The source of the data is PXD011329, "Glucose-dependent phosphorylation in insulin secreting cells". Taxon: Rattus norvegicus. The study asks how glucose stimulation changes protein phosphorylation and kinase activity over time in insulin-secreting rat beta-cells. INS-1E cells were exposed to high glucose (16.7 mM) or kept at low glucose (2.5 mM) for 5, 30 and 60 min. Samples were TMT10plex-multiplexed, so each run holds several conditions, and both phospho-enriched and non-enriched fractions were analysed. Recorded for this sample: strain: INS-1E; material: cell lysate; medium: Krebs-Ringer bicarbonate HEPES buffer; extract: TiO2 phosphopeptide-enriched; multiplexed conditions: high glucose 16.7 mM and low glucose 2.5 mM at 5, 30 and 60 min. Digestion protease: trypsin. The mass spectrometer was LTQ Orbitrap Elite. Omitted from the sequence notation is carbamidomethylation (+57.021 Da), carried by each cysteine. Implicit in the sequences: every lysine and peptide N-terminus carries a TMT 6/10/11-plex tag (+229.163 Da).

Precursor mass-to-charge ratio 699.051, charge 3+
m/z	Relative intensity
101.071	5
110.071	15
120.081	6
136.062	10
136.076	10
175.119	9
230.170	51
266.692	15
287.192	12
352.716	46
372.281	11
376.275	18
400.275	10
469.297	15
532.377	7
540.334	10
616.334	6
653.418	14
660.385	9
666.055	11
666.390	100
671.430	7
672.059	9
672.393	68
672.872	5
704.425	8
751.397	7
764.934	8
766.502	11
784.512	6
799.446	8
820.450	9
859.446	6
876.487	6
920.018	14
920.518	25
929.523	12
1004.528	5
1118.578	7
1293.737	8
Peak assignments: 101.071: imm(Q), 230.170: intact tag, 266.692: y2^2+, 287.192: b1, 352.716: y4^2+, 372.281: a2, 376.275: y1, 400.275: b2, 469.297: b3-98, 532.377: y2, 540.334: b4-98, 616.334: y9^2+, 653.418: b5-98, 666.390: parent-98^3+, 672.872: y10^2+, 704.425: y4, 751.397: b5, 764.934: y12^2+, 766.502: b6-98, 799.446: y13-98^2+, 859.446: y6-17, 1004.528: y7, 1118.578: y8, 1293.737: b11-98
Plausible peptides:
#1 GIS(ph)ALLLNQGDGDRK [99%]
Chemical formula: C81[13C]8H154N23[15N]2O30P
Monoisotopic mass: 2094.1240 Da
Bond coverage: 10 of 14
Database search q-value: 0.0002
From protein: Sodium/calcium exchanger 2 (Slc8a2, P48768)
Measured neutral mass: 2094.131 Da
Residues the ladder does not order: A4-L5, Q9-D11, G12-D13